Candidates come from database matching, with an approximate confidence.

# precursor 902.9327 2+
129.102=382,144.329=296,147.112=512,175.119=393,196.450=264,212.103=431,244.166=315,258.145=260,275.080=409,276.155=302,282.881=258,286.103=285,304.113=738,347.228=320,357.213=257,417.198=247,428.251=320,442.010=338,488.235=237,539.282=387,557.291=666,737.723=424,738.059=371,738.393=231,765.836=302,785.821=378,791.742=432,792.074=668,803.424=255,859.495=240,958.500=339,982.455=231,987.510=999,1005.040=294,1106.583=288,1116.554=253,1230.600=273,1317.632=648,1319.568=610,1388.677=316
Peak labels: 129.102 y1-H2O, 147.112 y1, 258.145 y2-H2O, 276.155 y2, 286.103 b3-H2O, 304.113 b3, 417.198 b4, 488.235 b5, 987.510 y8, 1116.554 y9, 1230.600 y10, 1317.632 y11, 1388.677 y12
Potential peptides:
* STDLASNEPDTIREEK [99%]
Formula: C73H121N21O32 | Theoretical neutral mass: 1803.8487 Da | Precursor mass error: +1.2 ppm | Explained intensity: 36% | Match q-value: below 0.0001 | Protein match: Deoxynucleotidyltransferase, terminal, interacting protein 2 (dnttip2, A0A671VJ26) | Residues: 420-435 | Precursor neutral mass: 1803.851 Da | Stretches of unproven order: S1-D3, P9-E14

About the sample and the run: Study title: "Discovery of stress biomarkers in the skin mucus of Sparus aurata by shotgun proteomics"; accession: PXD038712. The material is from Sparus aurata. Sample details: material: skin mucus; treatment: hypoxia. Protein cleavage by trypsin. The data come from Q Exactive.